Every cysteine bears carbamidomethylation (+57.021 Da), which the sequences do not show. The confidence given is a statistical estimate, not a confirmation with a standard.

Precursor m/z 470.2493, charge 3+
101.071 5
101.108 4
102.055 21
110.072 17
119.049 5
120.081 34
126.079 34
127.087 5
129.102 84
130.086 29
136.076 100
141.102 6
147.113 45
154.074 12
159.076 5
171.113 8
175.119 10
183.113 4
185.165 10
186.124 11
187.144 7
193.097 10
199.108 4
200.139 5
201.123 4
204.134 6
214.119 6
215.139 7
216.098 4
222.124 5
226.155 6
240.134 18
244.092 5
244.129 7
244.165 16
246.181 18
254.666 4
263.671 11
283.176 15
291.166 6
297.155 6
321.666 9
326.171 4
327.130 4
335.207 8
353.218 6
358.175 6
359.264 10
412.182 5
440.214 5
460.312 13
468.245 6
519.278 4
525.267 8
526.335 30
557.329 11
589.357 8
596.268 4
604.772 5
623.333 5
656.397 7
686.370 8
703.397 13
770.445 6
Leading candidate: EKLDGYNETLVK (confidence 99%)
Molecular formula: C62H101N15O22 | Monoisotopic mass: 1407.7246 Da | Mass error: +1.1 ppm | Matched intensity: 49% | Source protein: Valine--tRNA ligase (valS, B6EMT0) | Species: Aliivibrio salmonicida | Measured neutral mass: 1407.726 Da | Order taken from the database: E1-Y6
Identified fragments: 147.113 is y1 +K; 246.181 is y2 +V; 359.264 is y3 +L; 460.312 is y4 +T; 589.357 is y5 +E; 703.397 is y6 +N; 129.102 is y1-H2O; 130.086 is y1-NH3; 686.370 is y6-NH3; 240.134 is b2-H2O; 353.218 is b3-H2O; 468.245 is b4-H2O; 525.267 is b5-H2O; 102.055 is a1; 101.108 is imm. K; 136.076 is imm. Y
Likely interfering peptide: KDSLIVNLPGKPK (3+, m/z 470.29): 244.129 is b2; 244.165 is y2; 526.335 is y5; 557.329 is b5; 656.397 is b6; 770.445 is b7

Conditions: Sample organism: Aliivibrio salmonicida LFI1238. The sample: strain: LFI1238; medium: minimal medium with 1% beta-chitin as sole carbon source; time: mid-exponential phase. Digested with trypsin. Spectra from Q Exactive, fragmentation method HCD.